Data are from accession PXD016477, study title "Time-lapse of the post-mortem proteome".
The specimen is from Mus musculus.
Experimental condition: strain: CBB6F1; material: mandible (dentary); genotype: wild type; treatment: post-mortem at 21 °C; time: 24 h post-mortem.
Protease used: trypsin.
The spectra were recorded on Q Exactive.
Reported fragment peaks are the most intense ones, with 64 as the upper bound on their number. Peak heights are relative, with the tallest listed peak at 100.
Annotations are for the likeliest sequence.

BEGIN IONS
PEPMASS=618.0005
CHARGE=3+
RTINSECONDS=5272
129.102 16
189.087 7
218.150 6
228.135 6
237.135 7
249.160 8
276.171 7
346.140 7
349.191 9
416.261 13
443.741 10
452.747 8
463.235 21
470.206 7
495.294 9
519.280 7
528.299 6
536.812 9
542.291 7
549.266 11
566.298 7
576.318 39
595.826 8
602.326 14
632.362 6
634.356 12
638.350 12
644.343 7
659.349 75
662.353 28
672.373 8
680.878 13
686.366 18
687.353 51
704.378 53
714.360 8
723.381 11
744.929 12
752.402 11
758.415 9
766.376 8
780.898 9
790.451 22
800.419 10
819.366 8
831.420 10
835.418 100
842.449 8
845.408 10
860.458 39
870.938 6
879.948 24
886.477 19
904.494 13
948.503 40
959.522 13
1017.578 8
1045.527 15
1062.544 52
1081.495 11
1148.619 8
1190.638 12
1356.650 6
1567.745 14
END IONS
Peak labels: y7 835.418 | y6 704.378 | y9 1062.544 | y6-17 687.353 | y8 948.503 | y5 576.318 | b6 662.353 | b7 790.451 | y4 463.235 | b8-18 886.477 | y1-18 129.102 | y9-17 1045.527 | y12^2 680.878 | b8 904.494 | a6 634.356 | y10 1190.638 | y13^2 744.929 | b5 549.266 | b13^2 752.402 | b8-18^2 443.741 | y3 349.191 | b8^2 452.747 | b10 1148.619 | b9 1017.578 | y10^2 595.826 | y12-17^2 672.373 | b3-18 346.140 | b6-18 644.343 | FK internal 276.171 | a2 189.087 | b10-17^2 566.298 | y2 218.150 | NL internal 228.135
Leading candidate: DTFKGLKNLMQLNMAK, 0.99
Molecular formula: C81H138N22O23S2 | Explained intensity: 62% | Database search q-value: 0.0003 | Source protein: Keratocan (Kera, O35367) | Order not shown by the fragments: D1-F3, A15-K16